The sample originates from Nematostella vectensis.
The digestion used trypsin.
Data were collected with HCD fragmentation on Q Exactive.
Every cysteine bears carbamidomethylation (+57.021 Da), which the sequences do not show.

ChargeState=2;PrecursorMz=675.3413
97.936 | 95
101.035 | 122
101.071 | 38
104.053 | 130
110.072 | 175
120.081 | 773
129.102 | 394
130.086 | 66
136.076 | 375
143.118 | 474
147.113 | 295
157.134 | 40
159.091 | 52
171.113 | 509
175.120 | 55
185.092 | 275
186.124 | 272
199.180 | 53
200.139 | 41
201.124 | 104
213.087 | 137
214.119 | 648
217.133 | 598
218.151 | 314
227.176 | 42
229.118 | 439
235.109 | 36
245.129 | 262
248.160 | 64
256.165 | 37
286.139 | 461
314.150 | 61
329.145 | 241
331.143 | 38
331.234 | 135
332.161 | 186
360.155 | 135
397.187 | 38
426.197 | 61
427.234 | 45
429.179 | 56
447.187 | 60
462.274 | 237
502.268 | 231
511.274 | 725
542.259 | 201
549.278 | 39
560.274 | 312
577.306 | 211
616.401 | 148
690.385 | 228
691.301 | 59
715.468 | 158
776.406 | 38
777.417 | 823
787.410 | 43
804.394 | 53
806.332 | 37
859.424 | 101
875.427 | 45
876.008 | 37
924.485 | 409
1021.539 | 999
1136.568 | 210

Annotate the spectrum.
147.113 [y1] | 218.151 [y2] | 331.234 [y3] | 462.274 [y4] | 577.306 [y5] | 690.385 [y6] | 777.417 [y7] | 924.485 [y8] | 1021.539 [y9] | 511.274 [y9^2] | 1136.568 [y10] | 101.035 [b1] | 214.119 [b2] | 329.145 [b3] | 426.197 [b4] | 129.102 [y1-H2O] | 130.086 [y1-NH3] | 200.139 [y2-H2O] | 201.124 [y2-NH3] | 560.274 [y5-NH3] | 502.268 [y9-H2O^2] | 186.124 [a2] | 185.092 [internal-DP-CO] | 213.087 [internal-DP] | 217.133 [internal-PF-CO] | 229.118 [internal-ID] | 235.109 [internal-FS] | 245.129 [internal-PF] | 314.150 [internal-PFS-H2O] | 332.161 [internal-PFS] | 360.155 [internal-DPF] | 447.187 [internal-DPFS] | 104.053 [imm(M)] | 120.081 [imm(F)]

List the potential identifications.
(carb)-GIDPFSLDMLAK
Estimated confidence: 85%